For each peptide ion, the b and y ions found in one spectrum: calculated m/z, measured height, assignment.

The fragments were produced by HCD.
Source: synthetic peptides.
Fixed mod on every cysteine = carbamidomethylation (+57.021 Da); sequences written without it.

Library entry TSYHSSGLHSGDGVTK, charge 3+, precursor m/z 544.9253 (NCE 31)
moz:147.113 h:0.51 assignment:y1
moz:189.087 h:0.25 assignment:b2
moz:248.160 h:0.38 assignment:y2
moz:400.698 h:0.33 assignment:y8^2+
moz:404.250 h:0.19 assignment:y4
moz:485.723 h:0.40 assignment:b9^2+
moz:489.209 h:0.15 assignment:b4
moz:529.267 h:0.12 assignment:y11^2+
moz:572.783 h:1.00 assignment:y12^2+
moz:576.299 h:0.13 assignment:y6
moz:615.263 h:0.22 assignment:b12^2+
moz:641.313 h:0.91 assignment:y13^2+
moz:643.773 h:0.43 assignment:b13^2+
moz:663.331 h:0.87 assignment:y7
moz:693.308 h:0.49 assignment:b14^2+
moz:722.844 h:0.50 assignment:y14^2+
moz:743.831 h:0.17 assignment:b15^2+
moz:766.360 h:0.16 assignment:y15^2+
moz:800.390 h:0.17 assignment:y8
moz:833.379 h:0.38 assignment:b8

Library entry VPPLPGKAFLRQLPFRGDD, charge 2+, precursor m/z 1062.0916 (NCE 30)
moz:134.045 h:0.01 assignment:y1
moz:197.128 h:0.09 assignment:b2
moz:294.181 h:0.05 assignment:b3
moz:407.265 h:0.05 assignment:b4
moz:706.315 h:0.03 assignment:y6
moz:819.400 h:0.03 assignment:y7
moz:858.963 h:0.13 assignment:y15^2+
moz:909.549 h:0.09 assignment:b16^2+
moz:938.059 h:0.02 assignment:b17^2+
moz:964.031 h:0.14 assignment:y17^2+
moz:995.573 h:1.00 assignment:b18^2+
moz:1012.557 h:0.31 assignment:y18^2+

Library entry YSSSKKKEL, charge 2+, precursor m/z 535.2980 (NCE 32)
moz:132.102 h:0.34 assignment:y1
moz:251.103 h:0.91 assignment:b2
moz:410.250 h:0.52 assignment:y7^2+
moz:453.766 h:0.97 assignment:y8^2+
moz:469.751 h:0.54 assignment:b8^2+
moz:517.334 h:0.51 assignment:y4
moz:819.493 h:0.94 assignment:y7
moz:906.525 h:1.00 assignment:y8

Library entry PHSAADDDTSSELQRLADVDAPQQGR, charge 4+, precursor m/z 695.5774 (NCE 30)
moz:175.119 h:0.03 assignment:y1
moz:232.140 h:0.06 assignment:y2
moz:235.119 h:0.23 assignment:b2
moz:244.632 h:0.01 assignment:y4^2+
moz:290.130 h:0.01 assignment:b6^2+
moz:293.159 h:0.60 assignment:y5^2+
moz:322.151 h:0.03 assignment:b3
moz:328.677 h:0.06 assignment:y6^2+
moz:347.643 h:0.02 assignment:b7^2+
moz:360.199 h:0.11 assignment:y3
moz:386.191 h:0.01 assignment:y7^2+
moz:393.188 h:0.04 assignment:b4
moz:405.157 h:0.06 assignment:b8^2+
moz:455.680 h:0.13 assignment:b9^2+
moz:464.225 h:0.05 assignment:b5
moz:488.258 h:0.13 assignment:y4
moz:499.197 h:0.03 assignment:b10^2+
moz:537.573 h:0.04 assignment:b15^3+
moz:542.713 h:0.01 assignment:b11^2+
moz:579.252 h:0.08 assignment:b6
moz:585.310 h:1.00 assignment:y5
moz:607.234 h:0.04 assignment:b12^2+
moz:656.347 h:0.36 assignment:y6
moz:663.350 h:0.04 assignment:y12^2+
moz:694.279 h:0.09 assignment:b7
moz:696.010 h:0.04 assignment:y19^3+
moz:727.379 h:0.13 assignment:y13^2+
moz:771.374 h:0.37 assignment:y7
moz:783.921 h:0.19 assignment:y14^2+
moz:805.856 h:0.10 assignment:b15^2+
moz:809.306 h:0.17 assignment:b8
moz:848.442 h:0.13 assignment:y15^2+
moz:862.398 h:0.08 assignment:b16^2+
moz:870.443 h:0.10 assignment:y8
moz:891.958 h:0.26 assignment:y16^2+
moz:897.916 h:0.13 assignment:b17^2+
moz:910.354 h:0.08 assignment:b9
moz:935.474 h:0.18 assignment:y17^2+
moz:955.430 h:0.31 assignment:b18^2+
moz:985.470 h:0.10 assignment:y9
moz:985.998 h:0.04 assignment:y18^2+
moz:997.386 h:0.04 assignment:b10
moz:1004.964 h:0.05 assignment:b19^2+
moz:1056.507 h:0.02 assignment:y10
moz:1062.477 h:0.15 assignment:b20^2+
moz:1097.996 h:0.09 assignment:b21^2+
moz:1213.460 h:0.05 assignment:b12

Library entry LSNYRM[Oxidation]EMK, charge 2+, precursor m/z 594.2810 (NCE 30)
moz:147.113 h:0.78 assignment:y1
moz:201.123 h:0.31 assignment:b2
moz:278.153 h:1.00 assignment:y2
moz:315.166 h:0.04 assignment:b3
moz:455.708 h:0.21 assignment:b7^2+
moz:494.223 h:0.37 assignment:y7^2+
moz:537.739 h:0.90 assignment:y8^2+
moz:710.332 h:0.07 assignment:y5
moz:873.396 h:0.16 assignment:y6
moz:910.409 h:0.78 assignment:b7
moz:987.439 h:0.30 assignment:y7
moz:1041.449 h:0.43 assignment:b8
moz:1074.471 h:0.21 assignment:y8

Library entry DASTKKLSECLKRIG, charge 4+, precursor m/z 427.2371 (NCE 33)
moz:187.071 h:0.21 assignment:b2
moz:189.123 h:0.03 assignment:y2
moz:237.163 h:0.01 assignment:y4^2+
moz:274.103 h:0.01 assignment:b3
moz:293.705 h:0.03 assignment:y5^2+
moz:316.174 h:0.01 assignment:b6^2+
moz:345.224 h:0.12 assignment:y3
moz:359.202 h:0.01 assignment:y9^3+
moz:372.716 h:0.01 assignment:b7^2+
moz:373.721 h:0.17 assignment:y6^2+
moz:401.901 h:0.02 assignment:y10^3+
moz:438.242 h:0.06 assignment:y7^2+
moz:444.599 h:0.13 assignment:y11^3+
moz:473.319 h:0.18 assignment:y4
moz:478.282 h:0.24 assignment:y12^3+
moz:481.758 h:0.45 assignment:y8^2+
moz:507.292 h:1.00 assignment:y13^3+
moz:530.971 h:0.23 assignment:y14^3+
moz:538.300 h:0.40 assignment:y9^2+
moz:544.303 h:0.02 assignment:b14^3+
moz:586.404 h:0.11 assignment:y5
moz:602.348 h:0.44 assignment:y10^2+
moz:631.341 h:0.01 assignment:b6
moz:666.395 h:0.15 assignment:y11^2+
moz:716.919 h:0.03 assignment:y12^2+
moz:746.434 h:0.09 assignment:y6
moz:760.435 h:0.01 assignment:y13^2+
moz:875.477 h:0.02 assignment:y7
moz:962.509 h:0.05 assignment:y8
moz:1075.593 h:0.03 assignment:y9

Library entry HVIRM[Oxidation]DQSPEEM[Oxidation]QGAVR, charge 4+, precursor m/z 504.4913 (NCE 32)
moz:175.119 h:0.40 assignment:y1
moz:237.135 h:0.17 assignment:b2
moz:274.187 h:0.11 assignment:y2
moz:339.174 h:0.05 assignment:y6^2+
moz:345.224 h:0.18 assignment:y3
moz:384.695 h:0.11 assignment:b6^2+
moz:402.246 h:1.00 assignment:y4
moz:448.724 h:0.17 assignment:b7^2+
moz:492.240 h:0.64 assignment:b8^2+
moz:530.305 h:0.71 assignment:y5
moz:605.288 h:0.52 assignment:b10^2+
moz:677.340 h:0.11 assignment:y6
moz:807.356 h:0.14 assignment:b13^2+
moz:983.473 h:0.14 assignment:b8

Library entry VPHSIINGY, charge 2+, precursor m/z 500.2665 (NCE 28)
moz:182.081 h:1.00 assignment:y1
moz:197.128 h:0.01 assignment:b2
moz:239.103 h:0.11 assignment:y2
moz:324.197 h:0.01 assignment:b6^2+
moz:334.187 h:0.02 assignment:b3
moz:353.146 h:0.02 assignment:y3
moz:381.219 h:0.01 assignment:b7^2+
moz:409.730 h:0.07 assignment:b8^2+
moz:421.219 h:0.02 assignment:b4
moz:534.303 h:0.05 assignment:b5
moz:647.388 h:0.07 assignment:b6
moz:761.430 h:0.05 assignment:b7
moz:818.452 h:0.48 assignment:b8
moz:900.457 h:0.01 assignment:y8

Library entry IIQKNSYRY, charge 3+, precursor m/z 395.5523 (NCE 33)
moz:182.081 h:0.12 assignment:y1
moz:227.175 h:0.04 assignment:b2
moz:338.182 h:0.15 assignment:y2
moz:355.234 h:0.01 assignment:b3
moz:415.711 h:0.13 assignment:y6^2+
moz:479.741 h:0.05 assignment:y7^2+
moz:501.246 h:0.19 assignment:y3
moz:536.283 h:0.06 assignment:y8^2+
moz:588.278 h:0.49 assignment:y4
moz:702.321 h:1.00 assignment:y5
moz:830.416 h:0.61 assignment:y6
moz:958.474 h:0.09 assignment:y7

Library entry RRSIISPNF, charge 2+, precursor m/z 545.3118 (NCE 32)
moz:166.086 h:0.54 assignment:y1
moz:280.129 h:0.23 assignment:y2
moz:313.210 h:0.08 assignment:b2
moz:313.708 h:0.19 assignment:b5^2+
moz:357.224 h:0.31 assignment:b6^2+
moz:377.182 h:0.82 assignment:y3
moz:405.751 h:0.17 assignment:b7^2+
moz:462.772 h:1.00 assignment:b8^2+
moz:464.214 h:0.39 assignment:y4
moz:626.410 h:0.25 assignment:b5

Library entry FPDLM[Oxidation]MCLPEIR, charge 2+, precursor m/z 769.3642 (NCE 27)
moz:175.119 h:0.23 assignment:y1
moz:245.128 h:0.15 assignment:b2
moz:288.203 h:0.35 assignment:y2
moz:360.155 h:0.32 assignment:b3
moz:473.239 h:0.09 assignment:b4
moz:514.298 h:0.62 assignment:y4
moz:620.275 h:0.08 assignment:b5
moz:627.382 h:0.15 assignment:y5
moz:695.830 h:1.00 assignment:y11^2+
moz:751.315 h:0.07 assignment:b6
moz:787.413 h:0.30 assignment:y6
moz:918.454 h:0.48 assignment:y7
moz:1024.430 h:0.22 assignment:b8
moz:1065.489 h:0.46 assignment:y8
moz:1178.573 h:0.18 assignment:y9
moz:1250.525 h:0.08 assignment:b10
moz:1293.600 h:0.29 assignment:y10

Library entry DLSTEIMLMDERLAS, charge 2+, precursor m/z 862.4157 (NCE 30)
moz:106.050 h:0.02 assignment:y1
moz:177.087 h:0.06 assignment:y2
moz:229.118 h:0.55 assignment:b2
moz:290.171 h:0.02 assignment:y3
moz:316.150 h:0.20 assignment:b3
moz:417.198 h:0.04 assignment:b4
moz:446.272 h:0.18 assignment:y4
moz:546.241 h:0.36 assignment:b5
moz:575.315 h:0.55 assignment:y5
moz:659.325 h:0.23 assignment:b6
moz:690.342 h:0.47 assignment:y6
moz:790.365 h:0.14 assignment:b7
moz:821.382 h:0.84 assignment:y7
moz:903.449 h:0.06 assignment:b8
moz:934.466 h:0.71 assignment:y8
moz:1065.507 h:1.00 assignment:y9
moz:1178.591 h:0.50 assignment:y10
moz:1307.633 h:0.20 assignment:y11
moz:1408.681 h:0.10 assignment:y12
moz:1434.660 h:0.06 assignment:b12
moz:1495.713 h:0.08 assignment:y13